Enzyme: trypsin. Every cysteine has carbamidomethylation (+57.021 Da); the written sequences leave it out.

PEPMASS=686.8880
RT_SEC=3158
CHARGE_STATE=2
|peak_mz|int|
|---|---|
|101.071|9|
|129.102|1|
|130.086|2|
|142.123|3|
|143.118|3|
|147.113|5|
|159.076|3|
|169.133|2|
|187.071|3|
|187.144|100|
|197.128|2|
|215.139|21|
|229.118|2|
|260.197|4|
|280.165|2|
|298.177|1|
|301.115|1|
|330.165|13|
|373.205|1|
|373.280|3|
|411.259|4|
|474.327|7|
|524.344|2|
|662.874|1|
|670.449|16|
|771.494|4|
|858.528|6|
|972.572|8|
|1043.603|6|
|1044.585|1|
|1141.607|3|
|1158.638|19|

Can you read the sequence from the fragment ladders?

At charge 2+, a precursor m/z of 686.8880 gives a neutral mass of 1371.761 Da.

y series, C-terminal end first, starting from the mass of water plus a proton (19.018):
y1 147.113: +128.095 = K
y2 260.197: +113.084 = L/I
y3 373.280: +113.083 = L/I
y4 474.327: +101.047 = T
y6 670.449: +196.122 = a gap, perhaps P + V
y7 771.494: +101.045 = T
y8 858.528: +87.034 = S
y9 972.572: +114.044 = N
y10 1043.603: +71.031 = A
y11 1158.638: +115.035 = D
Remainder from the last y ion to MH+: 214.13 = a gap, perhaps L/I + T

Reading the b ions from the N-terminus, with a proton (1.007) as the start:
b2 215.139: +214.132 = a gap, perhaps L/I + T
b3 330.165: +115.026 = D

The steps fix [gap 214.132]DANST[gap 196.122]TLLK, where a mass stands for residues that they leave open. L stands for leucine or isoleucine, which have the same mass.

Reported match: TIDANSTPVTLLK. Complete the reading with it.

The gap of 214.132 is TI, calculated 214.132.
The gap of 196.122 is PV, calculated 196.121.
The peptide's calculated mass is 1371.761 Da.

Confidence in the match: 0.99
Fragment annotation: 129.102 y(1)-H2O, 130.086 y(1)-NH3, 147.113 y(1), 159.076 internal-DA-CO, 187.071 internal-DA, 187.144 a(2), 197.128 b(2)-H2O, 215.139 b(2), 229.118 internal-ID, 260.197 y(2), 280.165 internal-TPV-H2O, 298.177 internal-TPV, 301.115 internal-DAN, 330.165 b(3), 373.280 y(3), 411.259 internal-PVTL, 474.327 y(4), 524.344 internal-PVTLL, 670.449 y(6), 771.494 y(7), 858.528 y(8), 972.572 y(9), 1043.603 y(10), 1141.607 y(11)-NH3, 1158.638 y(11)